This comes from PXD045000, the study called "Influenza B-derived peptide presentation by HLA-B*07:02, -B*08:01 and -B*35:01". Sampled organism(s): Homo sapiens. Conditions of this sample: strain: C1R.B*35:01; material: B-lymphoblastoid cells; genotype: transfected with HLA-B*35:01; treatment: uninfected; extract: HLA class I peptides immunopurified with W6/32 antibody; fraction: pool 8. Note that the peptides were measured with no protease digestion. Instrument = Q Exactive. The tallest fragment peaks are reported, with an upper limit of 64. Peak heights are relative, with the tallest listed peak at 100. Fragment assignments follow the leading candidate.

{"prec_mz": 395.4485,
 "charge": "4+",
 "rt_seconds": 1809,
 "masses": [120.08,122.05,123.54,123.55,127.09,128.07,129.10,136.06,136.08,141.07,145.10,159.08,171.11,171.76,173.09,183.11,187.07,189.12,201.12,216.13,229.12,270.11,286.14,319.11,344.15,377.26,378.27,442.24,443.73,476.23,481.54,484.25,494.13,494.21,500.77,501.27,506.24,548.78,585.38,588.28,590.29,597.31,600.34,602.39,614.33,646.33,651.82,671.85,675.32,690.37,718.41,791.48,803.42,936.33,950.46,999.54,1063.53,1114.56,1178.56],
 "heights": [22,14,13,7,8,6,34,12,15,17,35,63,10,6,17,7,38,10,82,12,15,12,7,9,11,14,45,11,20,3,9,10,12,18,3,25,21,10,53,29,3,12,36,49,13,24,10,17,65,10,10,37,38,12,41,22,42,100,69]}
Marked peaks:
588.28,y4+
675.32,y5+
803.42,y6+
950.46,y7+
1063.53,y8+
1178.56,y9+
646.33,y10++
173.09,b2+
999.54,y8-CH4SO+
1114.56,y9-CH4SO+
614.33,y10-CH4SO++
270.11,b3-H2O+
145.10,a2+
344.15,internal DLD
120.08,imm(F)
Putative IDs:
1) TADLDLM(ox)KSHRFE, almost certain, 99%
Mods: oxidation on M7; Calculated monoisotopic mass: 1577.7508 Da; Bond coverage: 8 of 12; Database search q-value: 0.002; Protein's organism: Homo sapiens; Observed mass: 1577.765 Da; Residues the ladder does not order: T1-A2, H10-E13